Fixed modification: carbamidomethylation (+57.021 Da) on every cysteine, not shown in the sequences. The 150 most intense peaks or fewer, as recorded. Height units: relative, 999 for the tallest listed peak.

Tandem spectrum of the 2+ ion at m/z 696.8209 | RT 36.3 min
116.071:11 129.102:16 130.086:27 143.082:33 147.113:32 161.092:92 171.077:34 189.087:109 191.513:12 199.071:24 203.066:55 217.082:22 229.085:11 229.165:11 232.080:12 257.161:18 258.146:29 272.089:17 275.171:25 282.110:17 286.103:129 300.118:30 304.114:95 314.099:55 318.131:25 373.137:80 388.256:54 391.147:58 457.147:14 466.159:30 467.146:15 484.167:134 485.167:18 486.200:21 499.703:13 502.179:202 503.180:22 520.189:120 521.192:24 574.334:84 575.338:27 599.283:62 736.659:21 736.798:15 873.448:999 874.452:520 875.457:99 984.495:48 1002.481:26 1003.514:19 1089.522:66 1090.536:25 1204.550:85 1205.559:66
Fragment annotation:
* 147.113 = y1
* 275.171 = y2
* 388.256 = y3
* 574.334 = y4
* 873.448 = y7
* 1002.481 = y8
* 1089.522 = y9
* 1204.550 = y10
* 189.087 = b2
* 304.114 = b3
* 391.147 = b4
* 520.189 = b5
* 129.102 = y1-H2O
* 130.086 = y1-NH3
* 257.161 = y2-H2O
* 258.146 = y2-NH3
* 171.077 = b2-H2O
* 286.103 = b3-H2O
* 373.137 = b4-H2O
* 502.179 = b5-H2O
* 161.092 = a2
* 199.071 = int. SQ(deam)-H2O
* 203.066 = int. SD
* 217.082 = int. SQ(deam)
* 282.110 = int. PSD-H2O
* 300.118 = int. PSD
* 486.200 = int. PSDW
* 599.283 = int. PSDWI
* 503.180 = b5-H2O isotope
* 521.192 = b5 isotope
* 575.338 = y4 isotope
* 874.452 = y7 isotope
* 875.457 = y7 2nd isotope
* 1205.559 = y10 isotope
Putative IDs: {"TSDSQ(deam)PSDWIQK": "99%"}
Formula: C59H89N15O24
Theoretical neutral mass: 1391.6205 Da
Share of listed intensity explained: 86%
Backbone bonds with an ion: 8 of 11
Protein: Leucine-rich repeat-containing protein 31 (LRRC31, Q6UY01)
Species: Homo sapiens
Precursor neutral mass: 1391.627 Da
Residues whose order the peaks leave open: T1-S2, P6-D8

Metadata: Taxon: Homo sapiens. The digestion used trypsin. Peptide fragmentation: HCD.